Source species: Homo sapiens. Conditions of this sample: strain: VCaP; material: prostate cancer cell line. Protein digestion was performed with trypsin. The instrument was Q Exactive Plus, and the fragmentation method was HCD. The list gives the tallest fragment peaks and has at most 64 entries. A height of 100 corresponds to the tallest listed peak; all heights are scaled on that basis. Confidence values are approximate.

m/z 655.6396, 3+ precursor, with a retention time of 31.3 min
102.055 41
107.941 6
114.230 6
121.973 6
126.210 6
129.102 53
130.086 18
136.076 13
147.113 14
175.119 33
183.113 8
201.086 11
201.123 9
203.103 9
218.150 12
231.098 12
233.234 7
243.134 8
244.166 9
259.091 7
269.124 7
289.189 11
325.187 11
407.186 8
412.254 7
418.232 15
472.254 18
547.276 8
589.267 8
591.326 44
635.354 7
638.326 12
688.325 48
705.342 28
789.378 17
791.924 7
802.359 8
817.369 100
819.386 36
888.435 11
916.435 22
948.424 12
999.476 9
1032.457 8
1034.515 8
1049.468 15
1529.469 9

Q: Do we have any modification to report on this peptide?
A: No, none.

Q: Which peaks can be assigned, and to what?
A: {"147.113": "y1", "218.150": "y2", "289.189": "y3", "418.232": "y4", "547.276": "y5", "705.342": "y7", "819.386": "y8", "948.424": "y9", "1049.468": "y10", "472.254": "b4", "688.325": "b6", "817.369": "b7", "916.435": "b8", "129.102": "y1-H2O", "130.086": "y1-NH3", "201.123": "y2-NH3", "802.359": "y8-NH3", "1032.457": "y10-NH3", "999.476": "b9-H2O", "789.378": "a7", "201.086": "int. EA", "203.103": "int. TE-CO", "231.098": "int. TE", "259.091": "int. EE", "102.055": "imm(E)"}

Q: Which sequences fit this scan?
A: RSEVSEEVTENGTEEAAK (near certain, 99%)

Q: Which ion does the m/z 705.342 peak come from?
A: The identity of the m/z 705.342 peak is y7: the last 7 residues (GTEEAAK), charge 1+.